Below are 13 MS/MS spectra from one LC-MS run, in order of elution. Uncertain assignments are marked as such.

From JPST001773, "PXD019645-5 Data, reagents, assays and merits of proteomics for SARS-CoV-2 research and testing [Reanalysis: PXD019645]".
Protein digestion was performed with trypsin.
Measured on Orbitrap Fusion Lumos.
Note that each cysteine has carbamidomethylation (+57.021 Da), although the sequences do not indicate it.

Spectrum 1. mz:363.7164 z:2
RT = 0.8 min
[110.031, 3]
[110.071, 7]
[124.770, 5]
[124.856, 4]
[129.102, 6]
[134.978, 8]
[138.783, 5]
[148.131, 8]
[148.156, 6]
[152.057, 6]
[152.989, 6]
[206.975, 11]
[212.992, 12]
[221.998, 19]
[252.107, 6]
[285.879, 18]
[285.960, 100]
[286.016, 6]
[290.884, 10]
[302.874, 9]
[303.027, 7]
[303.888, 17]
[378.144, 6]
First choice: no reliable match
Measured neutral mass: 725.418 Da

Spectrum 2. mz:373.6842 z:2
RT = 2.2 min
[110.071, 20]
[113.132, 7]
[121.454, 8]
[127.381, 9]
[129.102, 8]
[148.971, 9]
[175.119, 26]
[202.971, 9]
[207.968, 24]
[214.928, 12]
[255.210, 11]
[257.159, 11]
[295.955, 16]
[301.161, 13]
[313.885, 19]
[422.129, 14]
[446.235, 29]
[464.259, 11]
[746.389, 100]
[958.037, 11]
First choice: no peptide assigned
Measured neutral mass: 745.354 Da

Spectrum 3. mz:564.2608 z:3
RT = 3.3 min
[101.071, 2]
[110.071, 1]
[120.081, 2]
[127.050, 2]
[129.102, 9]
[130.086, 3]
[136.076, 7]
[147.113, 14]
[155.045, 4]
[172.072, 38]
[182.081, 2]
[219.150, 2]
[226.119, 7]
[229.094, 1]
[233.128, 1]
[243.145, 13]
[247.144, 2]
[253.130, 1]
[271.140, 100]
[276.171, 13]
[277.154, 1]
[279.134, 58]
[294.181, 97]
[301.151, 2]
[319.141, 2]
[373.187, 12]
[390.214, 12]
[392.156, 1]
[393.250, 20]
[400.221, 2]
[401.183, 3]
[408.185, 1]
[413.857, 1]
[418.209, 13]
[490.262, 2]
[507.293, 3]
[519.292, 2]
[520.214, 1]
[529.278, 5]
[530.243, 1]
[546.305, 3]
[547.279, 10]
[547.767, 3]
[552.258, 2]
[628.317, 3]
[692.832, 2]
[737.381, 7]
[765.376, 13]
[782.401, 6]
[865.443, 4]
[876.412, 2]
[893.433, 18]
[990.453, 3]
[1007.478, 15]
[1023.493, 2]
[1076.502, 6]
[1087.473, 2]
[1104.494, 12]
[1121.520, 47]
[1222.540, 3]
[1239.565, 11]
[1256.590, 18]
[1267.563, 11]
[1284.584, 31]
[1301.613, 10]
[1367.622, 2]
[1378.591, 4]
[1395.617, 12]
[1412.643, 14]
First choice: unassigned
Measured neutral mass: 1689.761 Da

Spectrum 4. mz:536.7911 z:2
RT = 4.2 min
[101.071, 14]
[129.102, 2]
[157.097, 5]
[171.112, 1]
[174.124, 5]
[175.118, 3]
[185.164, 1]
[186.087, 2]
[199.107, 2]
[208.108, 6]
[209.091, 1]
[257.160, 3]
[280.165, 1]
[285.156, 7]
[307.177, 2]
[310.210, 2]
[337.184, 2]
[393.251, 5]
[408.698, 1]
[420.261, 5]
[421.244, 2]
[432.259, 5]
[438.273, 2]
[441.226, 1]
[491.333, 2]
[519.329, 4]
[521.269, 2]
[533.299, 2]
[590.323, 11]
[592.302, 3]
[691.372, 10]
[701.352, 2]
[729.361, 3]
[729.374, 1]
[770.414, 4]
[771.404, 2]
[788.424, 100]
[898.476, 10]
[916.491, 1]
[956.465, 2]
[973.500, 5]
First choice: NAVPLTSSQR, 65%
Measured neutral mass: 1071.568 Da
Fragment annotation: 101.071 = Imm-Q | 171.112 = int. AV | 175.118 = y1 | 186.087 = b2 | 257.160 = a3 | 285.156 = b3 | 310.210 = int. VPL | 337.184 = y6-H2O++ | 691.372 = y6 | 771.404 = y7-NH3 | 788.424 = y7

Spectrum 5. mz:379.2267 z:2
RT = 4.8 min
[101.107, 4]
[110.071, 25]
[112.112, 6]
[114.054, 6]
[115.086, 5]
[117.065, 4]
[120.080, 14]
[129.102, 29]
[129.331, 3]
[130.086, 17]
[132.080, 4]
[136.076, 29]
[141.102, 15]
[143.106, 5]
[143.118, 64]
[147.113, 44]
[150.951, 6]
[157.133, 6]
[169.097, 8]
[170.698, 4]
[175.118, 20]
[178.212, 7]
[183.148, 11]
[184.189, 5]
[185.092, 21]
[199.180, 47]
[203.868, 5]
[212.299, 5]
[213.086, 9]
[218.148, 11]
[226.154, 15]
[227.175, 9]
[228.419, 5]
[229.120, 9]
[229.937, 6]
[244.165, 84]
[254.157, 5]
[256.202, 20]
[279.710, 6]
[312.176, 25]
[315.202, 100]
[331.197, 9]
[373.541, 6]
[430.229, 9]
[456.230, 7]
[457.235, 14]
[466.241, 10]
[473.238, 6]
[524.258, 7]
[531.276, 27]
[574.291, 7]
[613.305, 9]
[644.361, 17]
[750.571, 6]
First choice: IITADPK, 65% or ILTDPAK, 20%
The fragments do not clearly separate these candidates.
Measured neutral mass: 756.439 Da
Fragment annotation (first sequence): 101.107 = Imm-K | 129.102 = y1-H2O | 130.086 = y1-NH3 | 147.113 = y1 | 199.180 = a2 | 226.154 = y2-H2O | 227.175 = b2 | 244.165 = y2 | 430.229 = y4 | 531.276 = y5 | 644.361 = y6

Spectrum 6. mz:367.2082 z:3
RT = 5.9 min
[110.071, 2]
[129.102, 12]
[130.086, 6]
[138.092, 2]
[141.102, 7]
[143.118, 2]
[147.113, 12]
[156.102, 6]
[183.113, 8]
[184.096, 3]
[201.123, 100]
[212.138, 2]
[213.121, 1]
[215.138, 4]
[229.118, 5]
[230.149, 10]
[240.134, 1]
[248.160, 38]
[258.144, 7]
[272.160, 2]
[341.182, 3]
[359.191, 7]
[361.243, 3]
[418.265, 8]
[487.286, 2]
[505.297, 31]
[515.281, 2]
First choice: unknown
Measured neutral mass: 1098.603 Da

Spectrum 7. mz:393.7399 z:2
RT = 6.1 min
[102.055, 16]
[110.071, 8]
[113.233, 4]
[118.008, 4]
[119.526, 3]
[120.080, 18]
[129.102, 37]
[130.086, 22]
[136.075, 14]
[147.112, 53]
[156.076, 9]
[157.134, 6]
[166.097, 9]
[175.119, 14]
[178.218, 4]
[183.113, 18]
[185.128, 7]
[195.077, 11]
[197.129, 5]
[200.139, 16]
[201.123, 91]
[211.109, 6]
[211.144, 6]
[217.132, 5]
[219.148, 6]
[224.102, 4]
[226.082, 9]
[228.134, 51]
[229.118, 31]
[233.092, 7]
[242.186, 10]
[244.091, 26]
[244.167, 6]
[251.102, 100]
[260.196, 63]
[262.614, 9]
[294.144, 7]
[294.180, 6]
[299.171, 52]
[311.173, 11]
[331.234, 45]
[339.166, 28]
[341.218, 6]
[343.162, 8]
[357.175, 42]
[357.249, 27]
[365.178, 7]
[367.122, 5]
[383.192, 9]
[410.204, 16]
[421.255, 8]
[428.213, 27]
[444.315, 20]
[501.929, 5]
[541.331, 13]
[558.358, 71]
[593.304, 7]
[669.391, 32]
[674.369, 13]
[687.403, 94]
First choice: VENLALK, 85%
Bonds covered: 6 of 6; Measured neutral mass: 785.465 Da
Fragment annotation: 102.055 = Imm-E | 129.102 = y1-H2O | 130.086 = y1-NH3 | 147.112 = y1 | 157.134 = int. LA-CO | 185.128 = int. LA | 200.139 = int. NL-CO | 201.123 = a2 | 211.109 = b2-H2O | 226.082 = int. EN-H2O | 228.134 = int. NL | 229.118 = b2 | 242.186 = y2-H2O | 244.091 = int. EN | 260.196 = y2 | 299.171 = int. NLA | 331.234 = y3 | 339.166 = int. ENL-H2O | 343.162 = b3 | 357.175 = int. ENL | 428.213 = int. ENLA | 444.315 = y4 | 541.331 = y5-NH3 | 558.358 = y5 | 669.391 = y6-H2O | 687.403 = y6

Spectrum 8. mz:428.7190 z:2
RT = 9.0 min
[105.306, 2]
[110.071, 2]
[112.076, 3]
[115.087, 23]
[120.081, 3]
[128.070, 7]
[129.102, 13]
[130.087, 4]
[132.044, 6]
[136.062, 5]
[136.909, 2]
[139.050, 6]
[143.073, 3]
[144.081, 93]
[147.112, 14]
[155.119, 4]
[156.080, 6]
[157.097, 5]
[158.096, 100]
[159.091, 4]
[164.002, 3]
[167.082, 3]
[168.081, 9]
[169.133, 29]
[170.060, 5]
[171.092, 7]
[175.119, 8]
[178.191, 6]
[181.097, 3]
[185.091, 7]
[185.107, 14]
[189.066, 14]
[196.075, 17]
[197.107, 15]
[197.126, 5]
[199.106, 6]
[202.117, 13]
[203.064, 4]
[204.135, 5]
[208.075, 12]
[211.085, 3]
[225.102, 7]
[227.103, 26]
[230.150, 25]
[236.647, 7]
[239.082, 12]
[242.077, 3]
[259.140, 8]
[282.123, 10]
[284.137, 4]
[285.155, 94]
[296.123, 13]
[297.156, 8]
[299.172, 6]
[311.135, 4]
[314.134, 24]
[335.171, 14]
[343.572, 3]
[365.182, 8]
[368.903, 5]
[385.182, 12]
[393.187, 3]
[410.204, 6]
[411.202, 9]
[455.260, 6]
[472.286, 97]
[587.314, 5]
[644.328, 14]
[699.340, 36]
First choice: no confident match
Measured neutral mass: 855.423 Da

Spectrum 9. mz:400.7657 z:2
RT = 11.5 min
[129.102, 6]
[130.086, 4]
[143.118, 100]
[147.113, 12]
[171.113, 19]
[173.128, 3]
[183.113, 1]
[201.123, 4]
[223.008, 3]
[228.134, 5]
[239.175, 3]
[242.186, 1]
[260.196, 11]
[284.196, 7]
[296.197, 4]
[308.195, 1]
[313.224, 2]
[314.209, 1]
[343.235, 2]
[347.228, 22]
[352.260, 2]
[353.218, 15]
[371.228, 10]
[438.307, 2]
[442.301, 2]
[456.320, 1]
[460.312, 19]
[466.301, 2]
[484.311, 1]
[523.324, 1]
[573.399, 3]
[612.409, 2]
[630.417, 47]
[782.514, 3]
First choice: GLGILSLK, 95%
Bonds covered: 6 of 7; Measured neutral mass: 799.517 Da
Fragment annotation: 129.102 = y1-H2O | 130.086 = y1-NH3 | 143.118 = a2 | 147.113 = y1 | 171.113 = b2 | 173.128 = int. LS-CO | 183.113 = int. LS-H2O | 201.123 = int. LS | 228.134 = b3 | 242.186 = y2-H2O | 260.196 = y2 | 284.196 = int. LGI | 296.197 = int. ILS-H2O | 314.209 = int. ILS | 347.228 = y3 | 371.228 = int. GILS | 442.301 = y4-H2O | 460.312 = y4 | 523.324 = b6-H2O | 573.399 = y5 | 612.409 = y6-H2O | 630.417 = y6

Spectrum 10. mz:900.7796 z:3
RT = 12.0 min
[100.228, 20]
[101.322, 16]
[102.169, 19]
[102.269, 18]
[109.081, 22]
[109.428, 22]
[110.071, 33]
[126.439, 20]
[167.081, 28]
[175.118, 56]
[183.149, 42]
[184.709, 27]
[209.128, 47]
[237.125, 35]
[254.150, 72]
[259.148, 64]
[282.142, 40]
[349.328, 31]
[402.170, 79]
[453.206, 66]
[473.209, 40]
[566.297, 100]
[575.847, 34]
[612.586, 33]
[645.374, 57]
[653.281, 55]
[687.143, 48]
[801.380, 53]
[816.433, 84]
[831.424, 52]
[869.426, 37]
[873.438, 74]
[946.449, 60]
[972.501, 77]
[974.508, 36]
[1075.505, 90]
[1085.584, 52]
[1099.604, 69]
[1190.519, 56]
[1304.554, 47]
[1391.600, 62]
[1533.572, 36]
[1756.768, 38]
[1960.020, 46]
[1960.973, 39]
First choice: not identified
Measured neutral mass: 2699.317 Da

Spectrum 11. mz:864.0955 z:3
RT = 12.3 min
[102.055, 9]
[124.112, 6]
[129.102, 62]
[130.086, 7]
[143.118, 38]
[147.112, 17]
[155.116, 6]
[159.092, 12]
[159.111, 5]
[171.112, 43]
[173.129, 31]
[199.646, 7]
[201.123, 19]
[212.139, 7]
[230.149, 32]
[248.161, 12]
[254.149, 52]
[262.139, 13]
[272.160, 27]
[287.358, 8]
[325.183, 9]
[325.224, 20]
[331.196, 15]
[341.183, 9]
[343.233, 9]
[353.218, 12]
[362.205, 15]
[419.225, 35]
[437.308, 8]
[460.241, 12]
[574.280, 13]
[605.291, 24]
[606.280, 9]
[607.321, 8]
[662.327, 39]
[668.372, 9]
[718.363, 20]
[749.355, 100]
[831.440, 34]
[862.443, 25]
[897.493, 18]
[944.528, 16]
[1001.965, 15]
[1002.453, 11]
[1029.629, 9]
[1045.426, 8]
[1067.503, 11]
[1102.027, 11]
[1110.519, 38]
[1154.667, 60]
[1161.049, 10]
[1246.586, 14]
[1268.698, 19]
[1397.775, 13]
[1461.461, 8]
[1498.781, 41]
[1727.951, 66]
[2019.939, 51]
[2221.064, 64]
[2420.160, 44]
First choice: no confident match
Measured neutral mass: 2589.265 Da
Several fragments fit a peptide of similar m/z: TKTENPLILIDEVDK (2+), giving 147.112 = y1 | 230.149 = b2 | 262.139 = y2 | 331.196 = b3 | 460.241 = b4 | 574.280 = b5 | 718.363 = y6 | 944.528 = y8 | 1154.667 = y10

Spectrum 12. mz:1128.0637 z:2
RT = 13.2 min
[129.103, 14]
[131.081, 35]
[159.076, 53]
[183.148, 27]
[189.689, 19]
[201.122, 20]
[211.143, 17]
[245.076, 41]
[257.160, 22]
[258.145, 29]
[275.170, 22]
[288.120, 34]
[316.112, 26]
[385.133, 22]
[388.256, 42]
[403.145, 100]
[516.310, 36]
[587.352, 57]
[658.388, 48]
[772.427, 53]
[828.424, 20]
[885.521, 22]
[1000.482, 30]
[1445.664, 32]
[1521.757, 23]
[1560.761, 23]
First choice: none found
Measured neutral mass: 2254.113 Da

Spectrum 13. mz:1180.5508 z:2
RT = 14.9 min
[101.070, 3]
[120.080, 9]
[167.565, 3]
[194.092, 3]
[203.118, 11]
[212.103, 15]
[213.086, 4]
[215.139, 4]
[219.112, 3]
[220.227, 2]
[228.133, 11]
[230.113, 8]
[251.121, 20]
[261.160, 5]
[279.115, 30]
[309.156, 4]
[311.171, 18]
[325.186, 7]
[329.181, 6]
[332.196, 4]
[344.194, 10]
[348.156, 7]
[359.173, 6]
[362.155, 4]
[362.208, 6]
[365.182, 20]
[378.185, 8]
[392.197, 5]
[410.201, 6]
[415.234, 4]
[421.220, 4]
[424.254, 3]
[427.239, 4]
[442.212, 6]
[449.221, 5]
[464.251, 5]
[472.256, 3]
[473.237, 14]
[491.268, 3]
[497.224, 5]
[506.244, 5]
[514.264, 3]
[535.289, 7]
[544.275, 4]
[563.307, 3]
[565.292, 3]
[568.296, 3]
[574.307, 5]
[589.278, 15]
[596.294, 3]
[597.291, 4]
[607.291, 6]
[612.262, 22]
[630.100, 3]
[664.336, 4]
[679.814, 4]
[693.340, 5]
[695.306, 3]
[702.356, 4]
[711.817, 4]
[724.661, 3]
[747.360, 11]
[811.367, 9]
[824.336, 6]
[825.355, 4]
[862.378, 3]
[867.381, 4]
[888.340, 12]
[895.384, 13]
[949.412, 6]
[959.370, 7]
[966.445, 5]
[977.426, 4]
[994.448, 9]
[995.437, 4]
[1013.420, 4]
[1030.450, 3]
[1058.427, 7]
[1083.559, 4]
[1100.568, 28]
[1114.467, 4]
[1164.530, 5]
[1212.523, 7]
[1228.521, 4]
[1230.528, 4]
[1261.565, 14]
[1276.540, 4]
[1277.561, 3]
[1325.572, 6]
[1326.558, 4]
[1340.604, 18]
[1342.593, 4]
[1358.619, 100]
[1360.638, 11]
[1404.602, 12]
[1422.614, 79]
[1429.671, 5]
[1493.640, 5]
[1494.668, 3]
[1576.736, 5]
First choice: no peptide assigned
Measured neutral mass: 2359.087 Da